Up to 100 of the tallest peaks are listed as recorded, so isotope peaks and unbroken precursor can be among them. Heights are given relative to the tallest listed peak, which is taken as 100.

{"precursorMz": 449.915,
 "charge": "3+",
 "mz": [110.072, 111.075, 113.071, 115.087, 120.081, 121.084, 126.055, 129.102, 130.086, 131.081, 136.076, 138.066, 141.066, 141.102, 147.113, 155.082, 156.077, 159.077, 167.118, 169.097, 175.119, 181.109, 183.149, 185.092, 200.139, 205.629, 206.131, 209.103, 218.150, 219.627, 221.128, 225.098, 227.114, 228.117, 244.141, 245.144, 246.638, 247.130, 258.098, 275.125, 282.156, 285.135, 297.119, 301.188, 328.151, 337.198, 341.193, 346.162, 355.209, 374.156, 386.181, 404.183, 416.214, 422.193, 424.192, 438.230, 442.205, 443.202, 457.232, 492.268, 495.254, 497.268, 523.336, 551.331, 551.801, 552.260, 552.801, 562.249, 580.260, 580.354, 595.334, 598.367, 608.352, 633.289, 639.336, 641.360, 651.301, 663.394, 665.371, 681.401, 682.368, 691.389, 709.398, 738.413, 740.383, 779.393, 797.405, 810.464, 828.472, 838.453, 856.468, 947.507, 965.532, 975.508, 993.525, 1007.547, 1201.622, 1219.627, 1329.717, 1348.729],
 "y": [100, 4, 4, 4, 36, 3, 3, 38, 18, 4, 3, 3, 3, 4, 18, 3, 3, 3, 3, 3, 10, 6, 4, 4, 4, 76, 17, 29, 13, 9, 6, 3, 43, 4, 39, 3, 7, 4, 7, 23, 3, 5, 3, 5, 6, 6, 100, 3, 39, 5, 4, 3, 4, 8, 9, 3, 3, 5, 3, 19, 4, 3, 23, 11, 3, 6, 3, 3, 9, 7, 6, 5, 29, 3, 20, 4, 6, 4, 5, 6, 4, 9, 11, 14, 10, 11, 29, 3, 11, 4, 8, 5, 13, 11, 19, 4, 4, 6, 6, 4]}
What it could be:
  SRPPLGTFHHAK (confidence 99%)
Explained intensity: 73%
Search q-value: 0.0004
Measured neutral mass: 1346.723 Da
Peak identities: 147.113 y1, 218.150 y2, 355.209 y3, 492.268 y4, 246.638 y4²⁺, 639.336 y5, 740.383 y6, 797.405 y7, 1007.547 y9, 552.801 y10²⁺, 244.141 b2, 341.193 b3, 219.627 b4²⁺, 551.331 b5, 608.352 b6, 709.398 b7, 856.468 b8, 993.525 b9, 497.268 b9²⁺, 1201.622 b11, 129.102 y1-H2O, 130.086 y1-NH3, 200.139 y2-H2O, 337.198 y3-H2O, 779.393 y7-H2O, 227.114 b2-NH3, 691.389 b7-H2O, 838.453 b8-H2O, 975.508 b9-H2O, 523.336 a5, 580.354 a6, 681.401 a7, 828.472 a8, 965.532 a9, 131.081 internal-GT-CO, 141.066 internal-GT-H2O, 159.077 internal-GT, 181.109 internal-HA-CO, 209.103 internal-HA, 247.130 internal-HH-CO, 275.125 internal-HH, 285.135 internal-FH, 346.162 internal-HHA, 386.181 internal-TFH, 422.193 internal-FHH, 443.202 internal-GTFH, 110.072 Imm-H, 120.081 Imm-F, 111.075 Imm-H 13C, 121.084 Imm-F 13C, 228.117 b2-NH3 13C, 245.144 b2 13C

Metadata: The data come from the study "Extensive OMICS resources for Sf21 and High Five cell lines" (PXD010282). The study's record names Spodoptera frugiperda and Trichoplusia ni. Recorded for this sample: strain: Sf21; material: cells; extract: tryptic peptides, high pH reversed-phase prefractionated; method: MaxQuant Andromeda peak list, HCD FTMS. The protease here was trypsin. Fragment m/z values are singly charged equivalents where a charge could be assigned, and as recorded otherwise.